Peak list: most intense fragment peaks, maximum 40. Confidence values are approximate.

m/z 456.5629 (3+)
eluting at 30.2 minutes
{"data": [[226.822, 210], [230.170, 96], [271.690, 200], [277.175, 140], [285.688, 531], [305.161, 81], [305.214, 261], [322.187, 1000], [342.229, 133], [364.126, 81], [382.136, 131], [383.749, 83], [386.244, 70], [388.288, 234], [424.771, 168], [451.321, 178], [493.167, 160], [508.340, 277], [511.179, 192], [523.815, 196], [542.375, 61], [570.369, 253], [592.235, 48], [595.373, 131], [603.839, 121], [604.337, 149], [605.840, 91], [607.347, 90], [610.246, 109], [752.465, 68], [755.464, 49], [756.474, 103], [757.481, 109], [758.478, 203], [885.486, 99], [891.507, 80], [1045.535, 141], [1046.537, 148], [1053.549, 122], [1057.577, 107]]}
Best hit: EDHEVYSGK[TMTpro] (0.99)
Calculated mass: 1366.6689 Da
Matched intensity: 23%
Bonds covered: 6 of 8
Protein match: Copper-containing nitrite reductase (Bd2608, Q6MK08)
Location: 324-332
Species: Bdellovibrio bacteriovorus
Observed mass: 1366.667 Da
Fragment ions:
- 305.214: intact tag
- 364.126: b3-H2O
- 382.136: b3
- 451.321: y1
- 493.167: b4-H2O
- 508.340: y2
- 511.179: b4
- 592.235: b5-H2O
- 595.373: y3
- 610.246: b5

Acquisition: The digestion used trypsin. The measurements were made on Orbitrap Fusion Lumos.